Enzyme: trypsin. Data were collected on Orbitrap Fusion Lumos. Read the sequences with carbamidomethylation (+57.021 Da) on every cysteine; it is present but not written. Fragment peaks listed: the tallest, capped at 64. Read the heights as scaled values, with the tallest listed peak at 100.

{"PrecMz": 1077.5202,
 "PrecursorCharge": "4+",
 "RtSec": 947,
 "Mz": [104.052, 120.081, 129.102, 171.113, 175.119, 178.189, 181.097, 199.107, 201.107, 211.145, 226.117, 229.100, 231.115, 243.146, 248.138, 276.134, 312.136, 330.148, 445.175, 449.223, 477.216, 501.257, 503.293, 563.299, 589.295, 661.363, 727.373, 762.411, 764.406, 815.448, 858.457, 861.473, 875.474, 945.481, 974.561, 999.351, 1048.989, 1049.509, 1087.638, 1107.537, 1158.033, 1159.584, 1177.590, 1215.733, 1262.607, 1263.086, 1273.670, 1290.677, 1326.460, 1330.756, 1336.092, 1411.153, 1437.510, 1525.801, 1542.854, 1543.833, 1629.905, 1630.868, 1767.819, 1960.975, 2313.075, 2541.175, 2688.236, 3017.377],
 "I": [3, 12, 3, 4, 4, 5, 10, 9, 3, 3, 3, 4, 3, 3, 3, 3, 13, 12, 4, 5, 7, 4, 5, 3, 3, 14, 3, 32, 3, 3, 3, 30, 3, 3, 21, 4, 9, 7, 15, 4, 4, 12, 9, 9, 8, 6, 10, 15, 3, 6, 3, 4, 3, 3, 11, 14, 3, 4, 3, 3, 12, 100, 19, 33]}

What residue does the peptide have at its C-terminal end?
It is arginine (R).

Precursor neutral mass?
4306.052 Da, i.e. (m/z − 1.00728) × 4.

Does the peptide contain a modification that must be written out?
Modifications to report: none.

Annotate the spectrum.
2541.175 -> y22, 3017.377 -> y26, 762.411 -> y7, 861.473 -> y8, 974.561 -> y9, 2688.236 -> y23, 1290.677 -> b12, 1087.638 -> y10, 661.363 -> y6, 312.136 -> internal-PTM-H2O, 330.148 -> internal-PTM, 2313.075 -> y20, 120.081 -> imm F, 1159.584 -> b11-H2O, 1542.854 -> y14, 1273.670 -> b12-NH3, 181.097 -> internal-PT-H2O, 1177.590 -> b11, 199.107 -> internal-PT, 1215.733 -> y11, 1048.989 -> y18++, 477.216 -> internal-PTMF, 1330.756 -> y12, 503.293 -> y4, 171.113 -> internal-GL, 445.175 -> internal-PMTD, 229.100 -> internal-PM, 175.119 -> y1, 211.145 -> internal-PL, 1629.905 -> y15, 1336.092 -> y23-NH3++, 276.134 -> b2, 858.457 -> b7-NH3, 248.138 -> a2, 104.052 -> imm M, 815.448 -> y15++, 1525.801 -> y14-NH3, 945.481 -> b8-NH3, 589.295 -> b11++, 875.474 -> b7, 243.146 -> y4-H2O++, 201.107 -> internal-PM-CO

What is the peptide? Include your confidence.
1) QFNKPLFSASGLPTMFPMTDCCFSPDDKLIVTGTSIQR | 0.99

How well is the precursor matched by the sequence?
The calculated m/z is 1077.5216, so the error is -1.3 ppm.